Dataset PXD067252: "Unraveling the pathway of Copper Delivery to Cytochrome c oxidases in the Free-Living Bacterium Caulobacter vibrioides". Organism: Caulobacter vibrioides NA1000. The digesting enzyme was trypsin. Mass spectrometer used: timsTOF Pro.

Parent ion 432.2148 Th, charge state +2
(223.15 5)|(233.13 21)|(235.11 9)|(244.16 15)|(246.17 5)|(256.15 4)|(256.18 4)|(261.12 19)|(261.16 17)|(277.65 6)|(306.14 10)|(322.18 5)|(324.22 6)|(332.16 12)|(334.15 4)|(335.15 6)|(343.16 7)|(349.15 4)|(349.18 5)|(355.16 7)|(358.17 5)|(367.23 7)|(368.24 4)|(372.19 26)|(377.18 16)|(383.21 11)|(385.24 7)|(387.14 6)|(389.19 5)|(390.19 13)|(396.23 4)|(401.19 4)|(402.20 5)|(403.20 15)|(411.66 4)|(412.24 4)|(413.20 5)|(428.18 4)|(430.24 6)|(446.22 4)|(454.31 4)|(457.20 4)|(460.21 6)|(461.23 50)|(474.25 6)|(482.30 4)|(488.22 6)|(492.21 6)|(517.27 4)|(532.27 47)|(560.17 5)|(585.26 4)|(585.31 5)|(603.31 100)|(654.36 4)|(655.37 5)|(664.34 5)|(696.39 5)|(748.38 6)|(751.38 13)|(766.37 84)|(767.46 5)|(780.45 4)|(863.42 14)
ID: PYAAAEGGK
Chance of being right: 99%
PTMs: none | Molecular formula: C38H58N10O13 | Monoisotopic mass: 862.4185 Da | Precursor mass error: -4.0 ppm | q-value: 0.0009 | Protein match: Amino acid permease (CCNA_01242, A0A0H3C7N3) | Location: 334-342 | Observed mass: 862.415 Da | Cleavage: one end was not made by the enzyme
Assigned peaks: 233.13 a2; 235.11 internal-YA; 261.12 b2; 261.16 y3; 306.14 internal-YAA; 332.16 b3; 343.16 internal-AAAE; 372.19 y4-H2O; 377.18 internal-YAAA; 390.19 y4; 403.20 b4; 461.23 y5; 532.27 y6; 585.26 b6-H2O; 603.31 y7; 766.37 y8; 863.42 precursor